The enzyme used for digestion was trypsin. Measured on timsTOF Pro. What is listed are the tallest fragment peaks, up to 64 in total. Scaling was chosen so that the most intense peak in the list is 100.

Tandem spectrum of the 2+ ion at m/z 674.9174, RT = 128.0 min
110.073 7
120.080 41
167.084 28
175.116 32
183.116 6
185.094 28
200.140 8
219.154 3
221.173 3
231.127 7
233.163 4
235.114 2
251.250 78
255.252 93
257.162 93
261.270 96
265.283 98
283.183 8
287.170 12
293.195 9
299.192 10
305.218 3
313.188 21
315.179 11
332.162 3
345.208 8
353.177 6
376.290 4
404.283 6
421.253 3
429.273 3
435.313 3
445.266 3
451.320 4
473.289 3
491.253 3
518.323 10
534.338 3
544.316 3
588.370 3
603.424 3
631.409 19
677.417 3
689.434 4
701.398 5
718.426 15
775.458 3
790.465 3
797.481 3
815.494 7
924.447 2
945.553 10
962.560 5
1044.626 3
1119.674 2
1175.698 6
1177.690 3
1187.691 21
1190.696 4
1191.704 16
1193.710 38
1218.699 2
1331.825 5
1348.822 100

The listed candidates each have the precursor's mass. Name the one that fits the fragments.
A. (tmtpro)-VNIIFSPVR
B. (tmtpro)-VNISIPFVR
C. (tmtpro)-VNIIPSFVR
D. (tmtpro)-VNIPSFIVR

D, sequence (tmtpro)-VNIPSFIVR. Matched b and y ions by option: 6 for A, 7 for B, 7 for C and 9 for D.

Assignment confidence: 0.98
Interpreted peaks: imm(F) (120.080); y1 (175.116); y2-NH3 (257.162); internal PSF (332.162); a1 (376.290); b1 (404.283); b2 (518.323); y4 (534.338); internal PSFIV (544.316); b3 (631.409); y6-NH3 (701.398); y6 (718.426); b5-H2O (797.481); b5 (815.494); y8 (945.553); b6 (962.560); parent (1348.822)